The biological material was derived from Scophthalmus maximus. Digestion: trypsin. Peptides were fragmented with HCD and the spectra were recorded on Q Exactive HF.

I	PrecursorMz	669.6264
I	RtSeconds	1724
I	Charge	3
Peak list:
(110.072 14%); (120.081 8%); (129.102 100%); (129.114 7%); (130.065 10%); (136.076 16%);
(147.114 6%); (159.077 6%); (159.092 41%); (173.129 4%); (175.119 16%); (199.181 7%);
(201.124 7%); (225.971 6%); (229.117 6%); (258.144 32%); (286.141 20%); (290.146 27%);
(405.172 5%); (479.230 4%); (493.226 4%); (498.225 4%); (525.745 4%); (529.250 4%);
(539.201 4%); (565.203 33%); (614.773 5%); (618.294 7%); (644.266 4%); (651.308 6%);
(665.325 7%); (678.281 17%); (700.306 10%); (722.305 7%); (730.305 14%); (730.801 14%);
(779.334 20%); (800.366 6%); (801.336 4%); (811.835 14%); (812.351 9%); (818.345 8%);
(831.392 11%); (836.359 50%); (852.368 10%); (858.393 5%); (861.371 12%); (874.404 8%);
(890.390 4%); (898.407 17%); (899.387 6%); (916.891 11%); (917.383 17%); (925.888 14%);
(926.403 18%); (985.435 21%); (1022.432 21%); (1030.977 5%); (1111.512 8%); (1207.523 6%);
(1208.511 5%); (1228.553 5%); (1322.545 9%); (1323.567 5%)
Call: [+57.0215]-VEVYHDGQWGTIC[+57.0215]DDR - 0.75; or VE[+57.0215]VYHDGQWGTIC[+57.0215]DDR - 0.05
The peaks do not settle the modification site.
Peak identities, taking the likeliest candidate: 175.119 y1, 290.146 y2, 405.172 y3, 565.203 y4, 678.281 y5, 779.334 y6, 836.359 y7, 1022.432 y8, 1207.523 y10, 1322.545 y11, 730.305 y12(2+), 811.835 y13(2+), 861.371 y14(2+), 925.888 y15(2+), 286.141 b2, 800.366 b6, 985.435 b8, 493.226 b8(2+), 1228.553 b10, 614.773 b10(2+), 916.891 b15(2+), 818.345 y7-H2O, 852.368 y14-H2O(2+), 917.383 y15-NH3(2+), 129.102 a1, 258.144 a2, 159.077 int GT, 201.124 int EV-CO, 229.117 int EV, 110.072 imm H, 129.114 imm R, 136.076 imm Y, 159.092 imm W, 730.801 y12(2+)+i